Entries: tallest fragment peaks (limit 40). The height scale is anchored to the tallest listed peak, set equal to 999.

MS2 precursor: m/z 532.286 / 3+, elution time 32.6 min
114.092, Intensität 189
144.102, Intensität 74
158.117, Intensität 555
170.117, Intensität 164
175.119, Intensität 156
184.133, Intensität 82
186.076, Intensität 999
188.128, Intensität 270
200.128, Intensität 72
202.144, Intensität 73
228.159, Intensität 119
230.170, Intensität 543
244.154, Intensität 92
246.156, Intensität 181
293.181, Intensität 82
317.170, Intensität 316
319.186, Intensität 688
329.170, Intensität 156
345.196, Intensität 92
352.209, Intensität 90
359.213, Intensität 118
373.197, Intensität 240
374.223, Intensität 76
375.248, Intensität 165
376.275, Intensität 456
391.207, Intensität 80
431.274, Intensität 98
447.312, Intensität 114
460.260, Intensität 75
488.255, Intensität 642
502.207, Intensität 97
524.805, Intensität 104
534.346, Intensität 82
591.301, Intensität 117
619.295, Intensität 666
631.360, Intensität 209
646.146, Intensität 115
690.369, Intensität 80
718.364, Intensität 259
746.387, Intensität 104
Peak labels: 230.17: tag ion; 359.21: b_1; 376.28: y_1; 447.31: y_2; 460.26: a_2; 488.26: b_2; 534.35: y_3; 591.30: a_3; 619.30: b_3; 631.36: y_4-H2O; 690.37: a_4; 718.36: b_4; 746.39: y_5-H2O
Best candidate: [TMT6plex]-EEMVLDDSAK[TMT6plex]
Confidence in the match: 0.99
Also possible: none
Modified residues: a TMT 6/10/11-plex tag on the N-terminus and a TMT 6/10/11-plex tag on K10; Elemental formula: C62[13C]8H117N13[15N]2O24S; Monoisotopic mass: 1593.8326 Da; Share of listed intensity explained: 39%; From protein: Sarcoplasmic/endoplasmic reticulum calcium ATPase 1 (Atp2a1, Q8R429); Position in protein: 574-583; Neutral mass: 1593.836 Da; Stretches of unproven order: L5-D7

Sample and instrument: Species sampled: Mus musculus. Sample details: strain: C57BL/6 background; material: tibialis anterior muscle; health: mixed: healthy and Duchenne muscular dystrophy models; time: 16 weeks of age; multiplexed genotypes: wild type, mdx, mdx52 (3 mice each); fraction: IEF fraction 08. Digestion of the proteins employed trypsin. Fragmentation: HCD; instrument: Q Exactive.